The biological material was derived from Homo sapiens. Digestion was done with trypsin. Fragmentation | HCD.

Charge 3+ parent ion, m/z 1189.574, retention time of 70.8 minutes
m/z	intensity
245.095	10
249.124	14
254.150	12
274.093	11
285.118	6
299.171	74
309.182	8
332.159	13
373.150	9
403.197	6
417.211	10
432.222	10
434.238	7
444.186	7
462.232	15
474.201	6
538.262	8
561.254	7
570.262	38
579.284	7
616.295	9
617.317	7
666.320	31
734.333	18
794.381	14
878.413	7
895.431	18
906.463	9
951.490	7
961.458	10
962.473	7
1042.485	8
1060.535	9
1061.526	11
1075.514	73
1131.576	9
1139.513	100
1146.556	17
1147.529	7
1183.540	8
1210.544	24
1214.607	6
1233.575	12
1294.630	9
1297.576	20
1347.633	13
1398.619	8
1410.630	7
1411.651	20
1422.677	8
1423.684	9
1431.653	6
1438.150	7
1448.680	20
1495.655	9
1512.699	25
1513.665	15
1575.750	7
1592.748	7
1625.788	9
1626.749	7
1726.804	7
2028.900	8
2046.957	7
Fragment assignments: 432.22 -> y3, 579.28 -> y4, 666.32 -> y5, 794.38 -> y6, 895.43 -> y7, 1139.51 -> y9, 570.26 -> y9^2, 1210.54 -> y10, 1297.58 -> y11, 1411.65 -> y12, 1512.70 -> y13, 1625.79 -> y14, 1726.80 -> y15, 299.17 -> b3, 462.23 -> b4, 906.46 -> b8, 1294.63 -> b12, 1422.68 -> b13, 878.41 -> y7-17, 1075.51 -> y9-64, 538.26 -> y9-64^2, 561.25 -> y9-18^2, 1146.56 -> y10-64, 1347.63 -> y12-64, 1448.68 -> y13-64, 1495.66 -> y13-17, 2028.90 -> y18-17, 1575.75 -> b15-17, 434.24 -> a4, 245.10 -> int(PM(+15.99)), 249.12 -> int(TF), 332.16 -> int(PFS), 474.20 -> int(PM(+15.99)TQ), 1423.68 -> b13 13C
First choice: GQLYPFSLSSDVQVATFTLTNSAPM(+15.99)TQSFQER
Probability: 0.99
Calculated monoisotopic mass: 3565.7035 Da
Species: Homo sapiens